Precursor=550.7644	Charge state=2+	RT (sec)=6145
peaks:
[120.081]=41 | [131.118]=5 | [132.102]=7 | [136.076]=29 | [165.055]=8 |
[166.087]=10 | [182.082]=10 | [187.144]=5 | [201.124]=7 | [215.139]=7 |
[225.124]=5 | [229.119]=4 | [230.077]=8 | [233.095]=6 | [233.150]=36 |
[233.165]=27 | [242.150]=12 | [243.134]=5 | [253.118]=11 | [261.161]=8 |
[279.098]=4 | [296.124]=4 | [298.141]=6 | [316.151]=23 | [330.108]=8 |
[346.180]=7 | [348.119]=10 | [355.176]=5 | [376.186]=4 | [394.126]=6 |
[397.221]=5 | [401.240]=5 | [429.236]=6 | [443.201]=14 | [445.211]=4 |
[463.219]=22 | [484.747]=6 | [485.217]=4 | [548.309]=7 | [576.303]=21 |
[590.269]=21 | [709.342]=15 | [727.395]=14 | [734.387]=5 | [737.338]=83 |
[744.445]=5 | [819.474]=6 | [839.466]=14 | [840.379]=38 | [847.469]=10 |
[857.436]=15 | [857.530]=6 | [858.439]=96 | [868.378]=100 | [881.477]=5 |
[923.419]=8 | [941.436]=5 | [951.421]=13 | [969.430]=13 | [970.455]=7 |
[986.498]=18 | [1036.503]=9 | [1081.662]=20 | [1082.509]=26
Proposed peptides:
- NRGDFFMTL (prob. 0.99)
Modifications: none; Calculated monoisotopic mass: 1099.5121 Da; Explained intensity: 42%; Cleavages seen: 5 of 8; Observed mass: 1099.514 Da; Order not shown by the fragments: N1-D4
Labelled peaks: y1+ 132.102, y2+ 233.150, b4+ 443.201, b5+ 590.269, b6+ 737.338, b7+ 868.378, b8+ 969.430, b8++ 485.217, y2-H2O+ 215.139, y3-H2O+ 346.180, b8-H2O+ 951.421, a6+ 709.342, a7+ 840.379, a8+ 941.436, F immonium 120.081

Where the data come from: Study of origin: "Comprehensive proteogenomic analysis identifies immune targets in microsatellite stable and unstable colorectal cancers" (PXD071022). The sample is from Homo sapiens. Recorded for this sample: material: primary tumor tissue (colon); clinical group: colorectal adenocarcinoma; extract: HLA class I peptides (W6/32 immunoprecipitation). Protease treatment was omitted before the peptides were measured. The peptides were measured on Orbitrap Ascend.